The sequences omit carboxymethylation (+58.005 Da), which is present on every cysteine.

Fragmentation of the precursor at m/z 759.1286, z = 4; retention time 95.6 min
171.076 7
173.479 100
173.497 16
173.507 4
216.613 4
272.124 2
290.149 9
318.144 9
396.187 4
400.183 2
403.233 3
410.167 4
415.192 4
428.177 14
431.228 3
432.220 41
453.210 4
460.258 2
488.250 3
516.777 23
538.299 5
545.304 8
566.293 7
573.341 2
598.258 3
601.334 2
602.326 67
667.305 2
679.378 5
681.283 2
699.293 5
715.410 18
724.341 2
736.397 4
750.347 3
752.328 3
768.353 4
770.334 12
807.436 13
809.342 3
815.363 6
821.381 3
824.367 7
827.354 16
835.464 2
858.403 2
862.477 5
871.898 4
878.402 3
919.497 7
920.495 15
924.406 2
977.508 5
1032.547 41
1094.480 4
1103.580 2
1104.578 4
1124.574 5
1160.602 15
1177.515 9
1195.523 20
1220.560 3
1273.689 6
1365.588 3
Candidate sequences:
1. GPSGEP[Oxidation]GTAGPP[Oxidation]GTP[Oxidation]GPQGILGAP[Oxidation]GFLGLP[Oxidation]GSR - 70%
Marked peaks:
* 432.220 = y4
* 216.613 = y4^2
* 545.304 = y5
* 602.326 = y6
* 715.410 = y7
* 862.477 = y8
* 919.497 = y9
* 460.258 = y9^2
* 1032.547 = y10
* 516.777 = y10^2
* 1103.580 = y11
* 1160.602 = y12
* 1273.689 = y13
* 428.177 = b5
* 699.293 = b8
* 770.334 = b9
* 827.354 = b10
* 924.406 = b11
* 1094.480 = b13
* 1195.523 = b14
* 1365.588 = b16
* 415.192 = y4-NH3
* 410.167 = b5-H2O
* 681.283 = b8-H2O
* 752.328 = b9-H2O
* 809.342 = b10-H2O
* 1177.515 = b14-H2O
* 400.183 = a5
* 171.076 = int(P[Oxidation]G)
* 272.124 = int(P[Oxidation]GT)
* 318.144 = int(P[Oxidation]GF)
* 396.187 = int(P[Oxidation]GPQ)
* 431.228 = int(P[Oxidation]GFL)
* 453.210 = int(P[Oxidation]GPQG)
* 488.250 = int(P[Oxidation]GFLG)
* 566.293 = int(P[Oxidation]GPQGI)
* 601.334 = int(P[Oxidation]GFLGL)

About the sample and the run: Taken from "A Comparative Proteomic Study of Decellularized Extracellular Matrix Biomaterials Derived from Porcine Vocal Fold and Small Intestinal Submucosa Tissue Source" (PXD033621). The biological source of the sample is Sus scrofa. The sample: material: small intestinal submucosa; treatment: decellularized (commercial). The proteins were cleaved with trypsin. The instrument was Orbitrap Fusion.